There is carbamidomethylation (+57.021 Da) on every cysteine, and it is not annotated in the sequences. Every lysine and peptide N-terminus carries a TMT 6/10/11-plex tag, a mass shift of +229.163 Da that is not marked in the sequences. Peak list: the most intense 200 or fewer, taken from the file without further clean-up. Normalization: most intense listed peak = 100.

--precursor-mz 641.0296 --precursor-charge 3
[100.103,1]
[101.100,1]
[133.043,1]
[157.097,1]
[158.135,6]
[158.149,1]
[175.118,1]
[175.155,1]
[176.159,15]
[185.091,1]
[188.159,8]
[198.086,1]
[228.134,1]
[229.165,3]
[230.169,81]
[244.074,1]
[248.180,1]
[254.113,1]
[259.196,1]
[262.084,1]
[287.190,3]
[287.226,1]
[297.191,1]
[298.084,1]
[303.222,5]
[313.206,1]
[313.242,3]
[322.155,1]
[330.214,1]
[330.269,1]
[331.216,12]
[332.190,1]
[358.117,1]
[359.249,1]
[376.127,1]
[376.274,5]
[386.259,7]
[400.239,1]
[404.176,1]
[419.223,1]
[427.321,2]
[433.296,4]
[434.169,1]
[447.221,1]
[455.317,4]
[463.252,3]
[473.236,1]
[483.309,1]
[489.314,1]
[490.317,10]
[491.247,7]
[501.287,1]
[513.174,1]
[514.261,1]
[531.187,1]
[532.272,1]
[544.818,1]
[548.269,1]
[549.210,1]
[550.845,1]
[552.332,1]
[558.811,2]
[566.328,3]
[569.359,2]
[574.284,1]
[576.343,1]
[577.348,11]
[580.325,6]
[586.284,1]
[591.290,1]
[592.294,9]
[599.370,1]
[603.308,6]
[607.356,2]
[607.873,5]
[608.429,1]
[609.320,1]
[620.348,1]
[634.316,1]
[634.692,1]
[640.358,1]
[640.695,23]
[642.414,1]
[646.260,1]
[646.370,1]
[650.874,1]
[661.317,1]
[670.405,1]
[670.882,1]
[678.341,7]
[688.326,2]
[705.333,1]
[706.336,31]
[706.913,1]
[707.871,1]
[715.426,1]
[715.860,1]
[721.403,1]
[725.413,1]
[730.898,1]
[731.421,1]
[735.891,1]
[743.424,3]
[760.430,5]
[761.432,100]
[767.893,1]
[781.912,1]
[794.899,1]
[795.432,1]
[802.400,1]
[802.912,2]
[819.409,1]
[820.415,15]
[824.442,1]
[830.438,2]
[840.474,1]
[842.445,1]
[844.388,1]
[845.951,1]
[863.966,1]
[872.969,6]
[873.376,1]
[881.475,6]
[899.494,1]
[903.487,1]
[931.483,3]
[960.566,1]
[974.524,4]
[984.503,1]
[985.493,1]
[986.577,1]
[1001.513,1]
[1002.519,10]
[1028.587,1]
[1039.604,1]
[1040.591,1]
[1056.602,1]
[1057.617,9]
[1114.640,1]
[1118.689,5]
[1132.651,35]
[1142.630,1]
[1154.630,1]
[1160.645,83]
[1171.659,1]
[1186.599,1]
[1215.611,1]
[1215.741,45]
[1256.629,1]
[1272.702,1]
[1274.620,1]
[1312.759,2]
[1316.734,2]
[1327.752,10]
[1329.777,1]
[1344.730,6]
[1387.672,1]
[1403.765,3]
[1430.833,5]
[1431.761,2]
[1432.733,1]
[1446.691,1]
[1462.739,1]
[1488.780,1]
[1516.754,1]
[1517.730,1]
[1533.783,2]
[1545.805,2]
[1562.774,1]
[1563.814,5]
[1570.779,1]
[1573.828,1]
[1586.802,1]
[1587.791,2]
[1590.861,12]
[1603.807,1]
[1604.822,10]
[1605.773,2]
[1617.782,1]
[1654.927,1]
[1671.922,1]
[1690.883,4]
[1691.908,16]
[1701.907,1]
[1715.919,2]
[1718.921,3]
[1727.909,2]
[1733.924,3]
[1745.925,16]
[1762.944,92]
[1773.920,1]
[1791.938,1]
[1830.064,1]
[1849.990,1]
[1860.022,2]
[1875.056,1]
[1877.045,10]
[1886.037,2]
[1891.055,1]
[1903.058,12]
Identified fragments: 376.274 = y1 +K; 433.296 = y2 +G; 490.317 = y3 +G; 577.348 = y4 +S; 761.432 = y6 +PS; 1118.689 = y7 +K; 1215.741 = y8 +P; 1329.777 = y9 +N; 1430.833 = y10 +T; 1590.861 = y11 +C; 331.216 = b1 +T; 491.247 = b2 +C; 592.294 = b3 +T; 706.336 = b4 +N; 1160.645 = b6 +PK; 1344.730 = b8 +PS; 1431.761 = b9 +S; 1488.780 = b10 +G; 1545.805 = b11 +G; 359.249 = y1-17; 646.370 = y5-18; 743.424 = y6-18; 550.845 = y7-18^2; 599.370 = y8-18^2; 1312.759 = y9-17; 706.913 = y10-18^2; 1573.828 = y11-17; 473.236 = b2-18; 574.284 = b3-18; 688.326 = b4-18; 1142.630 = b6-18; 620.348 = b7-18^2; 707.871 = b9-17^2; 735.891 = b10-18^2; 303.222 = a1; 463.252 = a2; 678.341 = a4; 1132.651 = a6; 1316.734 = a8; 1403.765 = a9; 157.097 = int(PS-28); 185.091 = int(PS); 244.074 = int(CT-18); 262.084 = int(CT); 358.117 = int(CTN-18); 376.127 = int(CTN); 427.321 = int(PK-28); 455.317 = int(PK); 569.359 = int(NPK); 670.405 = int(TNPK); 133.043 = immonium C(cam); 230.169 = whole tag
Proposed sequence: TCTNPKPSSGGK, probability 0.99
Chemical formula: C73[13C]12H144N19[15N]3O25S
Calculated monoisotopic mass: 1920.0707 Da
Precursor mass error: -2.0 ppm
Share of listed intensity explained: 55%
Backbone bonds with an ion: 10 of 11
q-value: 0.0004
Stretches of unproven order: P7-S8

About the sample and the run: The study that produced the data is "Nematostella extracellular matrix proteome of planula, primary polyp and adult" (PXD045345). Sample source (organism): Nematostella vectensis. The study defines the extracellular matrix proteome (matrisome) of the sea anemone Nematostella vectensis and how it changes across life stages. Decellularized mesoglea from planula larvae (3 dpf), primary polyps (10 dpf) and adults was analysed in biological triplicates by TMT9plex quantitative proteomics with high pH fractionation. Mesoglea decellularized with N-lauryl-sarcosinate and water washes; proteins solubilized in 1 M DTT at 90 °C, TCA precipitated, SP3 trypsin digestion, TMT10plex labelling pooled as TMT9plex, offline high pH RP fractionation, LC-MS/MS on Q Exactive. Protein digestion was performed with trypsin. The instrument used was Q Exactive.